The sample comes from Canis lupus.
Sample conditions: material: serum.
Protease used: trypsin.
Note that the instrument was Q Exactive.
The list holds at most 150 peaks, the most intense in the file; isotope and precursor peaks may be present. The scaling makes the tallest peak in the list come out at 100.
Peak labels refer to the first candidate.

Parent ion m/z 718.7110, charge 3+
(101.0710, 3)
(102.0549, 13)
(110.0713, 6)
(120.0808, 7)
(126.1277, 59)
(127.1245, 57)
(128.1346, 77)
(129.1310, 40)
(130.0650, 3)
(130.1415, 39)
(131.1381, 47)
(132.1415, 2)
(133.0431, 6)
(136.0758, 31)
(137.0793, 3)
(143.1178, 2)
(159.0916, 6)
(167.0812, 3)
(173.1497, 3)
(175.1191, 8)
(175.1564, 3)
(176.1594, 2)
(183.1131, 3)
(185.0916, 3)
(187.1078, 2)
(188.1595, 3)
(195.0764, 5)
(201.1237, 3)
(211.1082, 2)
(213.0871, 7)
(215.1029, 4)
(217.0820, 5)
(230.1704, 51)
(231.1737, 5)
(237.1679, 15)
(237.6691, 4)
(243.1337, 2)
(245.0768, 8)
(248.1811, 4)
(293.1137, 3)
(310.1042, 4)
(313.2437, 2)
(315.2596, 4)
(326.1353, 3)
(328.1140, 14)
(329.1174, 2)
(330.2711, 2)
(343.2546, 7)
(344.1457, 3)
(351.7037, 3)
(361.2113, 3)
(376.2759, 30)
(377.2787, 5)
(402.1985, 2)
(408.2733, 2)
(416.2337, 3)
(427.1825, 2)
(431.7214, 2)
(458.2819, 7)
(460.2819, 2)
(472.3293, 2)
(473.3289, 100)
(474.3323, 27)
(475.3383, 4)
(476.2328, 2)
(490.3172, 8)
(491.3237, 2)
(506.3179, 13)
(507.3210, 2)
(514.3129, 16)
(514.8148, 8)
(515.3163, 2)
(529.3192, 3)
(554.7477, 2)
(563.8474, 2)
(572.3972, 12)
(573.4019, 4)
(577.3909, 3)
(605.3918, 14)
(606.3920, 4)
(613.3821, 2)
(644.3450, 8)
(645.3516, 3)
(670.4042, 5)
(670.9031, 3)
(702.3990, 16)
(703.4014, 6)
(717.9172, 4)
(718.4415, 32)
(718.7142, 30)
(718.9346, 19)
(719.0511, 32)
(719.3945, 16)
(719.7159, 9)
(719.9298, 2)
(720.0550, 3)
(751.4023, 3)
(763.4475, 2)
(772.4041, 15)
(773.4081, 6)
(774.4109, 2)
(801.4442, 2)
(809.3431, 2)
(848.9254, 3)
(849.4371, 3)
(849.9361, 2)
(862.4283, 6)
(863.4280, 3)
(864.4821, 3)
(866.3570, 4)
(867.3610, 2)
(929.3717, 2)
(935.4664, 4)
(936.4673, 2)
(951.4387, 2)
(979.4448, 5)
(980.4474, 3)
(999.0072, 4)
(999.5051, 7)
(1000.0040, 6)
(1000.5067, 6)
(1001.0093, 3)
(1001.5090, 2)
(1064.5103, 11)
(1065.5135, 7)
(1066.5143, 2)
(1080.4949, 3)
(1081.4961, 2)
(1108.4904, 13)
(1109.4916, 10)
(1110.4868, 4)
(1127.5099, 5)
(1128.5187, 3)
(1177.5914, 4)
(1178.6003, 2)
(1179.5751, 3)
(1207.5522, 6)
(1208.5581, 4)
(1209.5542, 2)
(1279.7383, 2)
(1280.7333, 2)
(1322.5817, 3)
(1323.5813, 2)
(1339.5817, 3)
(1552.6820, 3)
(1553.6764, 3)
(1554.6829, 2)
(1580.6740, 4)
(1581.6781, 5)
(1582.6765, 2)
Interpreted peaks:
y1+ +R 175.1191
y6+ 929.3717
y8+ +VV 1127.5099
y10+ +PD 1339.5817
y11++ +K[+229.1629] 848.9254
b1+ +[+229.1629]-L 343.2546
b2+ +D 458.2819
b3++ +K[+229.1629] 408.2733
b5++ +PD 514.3129
b6++ +V 563.8474
b7++ +V 613.3821
b8++ +N 670.4042
b9++ +W 763.4475
a1+ 315.2596
parent+++ 718.7142
immonium C(cam) 133.0431
immonium Y 136.0758
immonium W 159.0916
tag ion 230.1704
reporter ion 126.1277
reporter ion 127.1245
reporter ion 128.1346
reporter ion 129.1310
reporter ion 130.1415
reporter ion 131.1381
reporter ion isotope 132.1415
immonium Y isotope 137.0793
tag ion isotope 231.1737
b5++ isotope 514.8148
b5++ 2nd isotope 515.3163
b8++ isotope 670.9031
parent+++ isotope 719.0511
y8+ isotope 1128.5187
Assignment: [+229.1629]-LDK[+229.1629]PDVVNWMC[+57.0215]YR, probability 0.99
Molecular formula: C91[13C]8H154N22[15N]2O25S2
Precursor error: -2.6 ppm
Protein: Phosphatidylcholine-sterol acyltransferase (SLC12A4, A0A8C0SJ23)
Organism: Canis lupus
Order taken from the database: P4-D5, M10-Y12
Likely interfering peptide: [+229.1629]-ADLDQYELLC[+57.0215]PDNK[+229.1629], 3+, precursor 718.04. Ions: y1+ 376.2759, b2+ 416.2337, y2+ 490.3172, b3+ 529.3192, b4+ 644.3450, y4+ 702.3990, b5+ 772.4041, y5+ 862.4283, b6+ 935.4664, b7+ 1064.5103, b8+ 1177.5914